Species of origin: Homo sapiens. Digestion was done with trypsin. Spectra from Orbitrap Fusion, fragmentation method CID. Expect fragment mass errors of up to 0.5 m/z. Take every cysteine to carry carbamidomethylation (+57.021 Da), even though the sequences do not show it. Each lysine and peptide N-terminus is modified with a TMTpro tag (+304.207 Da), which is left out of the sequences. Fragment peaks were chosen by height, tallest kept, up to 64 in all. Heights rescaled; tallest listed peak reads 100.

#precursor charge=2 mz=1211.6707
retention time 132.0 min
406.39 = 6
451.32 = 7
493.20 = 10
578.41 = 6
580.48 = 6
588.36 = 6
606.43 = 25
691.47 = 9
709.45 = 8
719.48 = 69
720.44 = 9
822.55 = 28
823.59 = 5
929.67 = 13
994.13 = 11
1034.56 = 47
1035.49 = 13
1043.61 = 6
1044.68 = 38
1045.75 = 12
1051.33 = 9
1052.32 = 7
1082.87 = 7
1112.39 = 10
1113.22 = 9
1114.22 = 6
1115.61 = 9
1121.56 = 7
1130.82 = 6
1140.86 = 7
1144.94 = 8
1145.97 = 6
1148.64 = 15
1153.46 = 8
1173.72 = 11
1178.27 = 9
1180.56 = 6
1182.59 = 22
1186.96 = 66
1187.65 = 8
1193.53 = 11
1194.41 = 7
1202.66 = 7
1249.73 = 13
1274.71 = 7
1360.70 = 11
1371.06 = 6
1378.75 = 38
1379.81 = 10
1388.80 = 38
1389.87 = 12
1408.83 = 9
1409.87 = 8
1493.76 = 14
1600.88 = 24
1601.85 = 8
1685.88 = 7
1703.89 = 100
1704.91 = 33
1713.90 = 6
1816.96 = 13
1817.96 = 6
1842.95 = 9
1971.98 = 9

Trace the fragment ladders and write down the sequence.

The 2+ precursor at m/z 1211.6707 corresponds to a neutral mass of 2421.327 Da.

y ladder, read from the C-terminal end, beginning with water plus a proton (19.018):
y1 451.32: +432.30 = K(+304.21)
y2 580.48: +129.16 = E
y3 709.45: +128.97 = E
y4 822.55: +113.10 = L/I
y6 1034.56: +212.01 = possibly D + P, or L/I + V
y7 1148.64: +114.08 = N
y8 1249.73: +101.09 = T
y9 1378.75: +129.02 = E
y10 1493.76: +115.01 = D
y12 1703.89: +210.13 = possibly L/I + P
y13 1816.96: +113.07 = L/I
Interval from the last y ion to the full peptide (MH+): 605.37 = possibly D + W, after taking off the terminal +304.21

b ions, from the N-terminus, starting at a proton (1.007):
b1 406.39: +405.38 = T with the terminal +304.21
b2 493.20: +86.81 = S
b3 606.43: +113.23 = L/I
b4 719.48: +113.05 = L/I
b6 929.67: +210.19 = possibly L/I + P
b7 1044.68: +115.01 = D
b8 1173.72: +129.04 = E
b9 1274.71: +100.99 = T
b10 1388.80: +114.09 = N
b12 1600.88: +212.08 = possibly D + P, or L/I + V
b13 1713.90: +113.02 = L/I
b14 1842.95: +129.05 = E
b15 1971.98: +129.03 = E
Remaining mass between the last b ion and MH+ - H2O: 432.34 = K(+304.21)

What the steps support is TSLL{210.19}DETN{212.08}LEEK; they leave the rest open. L = Leu or Ile.

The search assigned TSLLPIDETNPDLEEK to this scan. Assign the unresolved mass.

PI weighs 210.137, for the gap of 210.19.
PD weighs 212.080, for the gap of 212.08.
Its calculated mass is 2421.314 Da, and the precursor gives 2421.327.

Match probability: 0.99
Assigned peaks: 451.32: y(1) +K, 580.48: y(2) +E, 709.45: y(3) +E, 822.55: y(4) +L, 1034.56: y(6) +PD, 1148.64: y(7) +N, 1249.73: y(8) +T, 1378.75: y(9) +E, 1493.76: y(10) +D, 1703.89: y(12) +PI, 1816.96: y(13) +L, 406.39: b(1) +T, 493.20: b(2) +S, 606.43: b(3) +L, 719.48: b(4) +L, 929.67: b(6) +PI, 1044.68: b(7) +D, 1173.72: b(8) +E, 1274.71: b(9) +T, 1388.80: b(10) +N, 1600.88: b(12) +PD, 1713.90: b(13) +L, 1842.95: b(14) +E, 1971.98: b(15) +E, 1360.70: y(9)-H2O, 1685.88: y(12)-H2O, 588.36: b(3)-H2O, 578.41: a(3), 691.47: a(4) or y(3)-H2O, 1202.66: parent-H2O++, 720.44: b(4) iso1, 823.59: y(4) iso1, 1035.49: y(6) iso1, 1045.75: b(7) iso1, 1379.81: y(9) iso1, 1389.87: b(10) iso1, 1601.85: b(12) iso1, 1704.91: y(12) iso1, 1817.96: y(13) iso1